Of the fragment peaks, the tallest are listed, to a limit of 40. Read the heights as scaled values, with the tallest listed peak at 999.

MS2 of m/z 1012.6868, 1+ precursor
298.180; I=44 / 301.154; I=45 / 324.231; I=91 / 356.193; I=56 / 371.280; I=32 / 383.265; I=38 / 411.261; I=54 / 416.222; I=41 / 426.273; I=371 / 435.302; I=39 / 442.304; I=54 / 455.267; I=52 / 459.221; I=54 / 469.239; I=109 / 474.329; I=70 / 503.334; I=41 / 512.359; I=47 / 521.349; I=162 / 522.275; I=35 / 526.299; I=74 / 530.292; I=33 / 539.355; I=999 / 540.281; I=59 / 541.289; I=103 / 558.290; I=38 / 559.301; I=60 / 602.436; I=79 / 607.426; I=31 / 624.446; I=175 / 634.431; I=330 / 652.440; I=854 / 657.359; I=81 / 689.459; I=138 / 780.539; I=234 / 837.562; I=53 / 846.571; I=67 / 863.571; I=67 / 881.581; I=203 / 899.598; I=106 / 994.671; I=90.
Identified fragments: 298.180 = PLS internal; 324.231 = b3; 383.265 = a4; 411.261 = b4; 426.273 = PLSK internal; 442.304 = LSKI internal; 474.329 = y4; 521.349 = b5-H2O; 539.355 = b5; 602.436 = y5; 624.446 = a6; 634.431 = b6-H2O; 652.440 = b6; 689.459 = y6; 780.539 = b7; 863.571 = b8-H2O; 881.581 = b8; 899.598 = y8; 994.671 = prec-H2O
Candidates, best first:
- IPLSKIKTL (confident)
Modified residues: none
Matched intensity: 78%
Protein: X-ray repair cross-complementing protein 5 (XRCC5, P13010)
Residues: 528-536
Species: Homo sapiens
Precursor neutral mass: 1011.680 Da
Order not shown by the fragments: P2-L3
Probable second peptide in the scan: SVASAAAVLSH (1+), giving 356.193 = y3; 416.222 = b5; 455.267 = y4; 526.299 = y5; 558.290 = b7; 657.359 = b8

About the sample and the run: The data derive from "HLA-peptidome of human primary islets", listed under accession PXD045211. In terms of species, the sample is from Homo sapiens. Recorded for this sample: material: pancreatic islets; clinical group: non-diabetic donor; treatment: none (untreated); extract: HLA class I-bound peptides (W6/32 immunoprecipitation). No enzymatic digestion preceded the measurement of these peptides. Spectra from timsTOF SCP.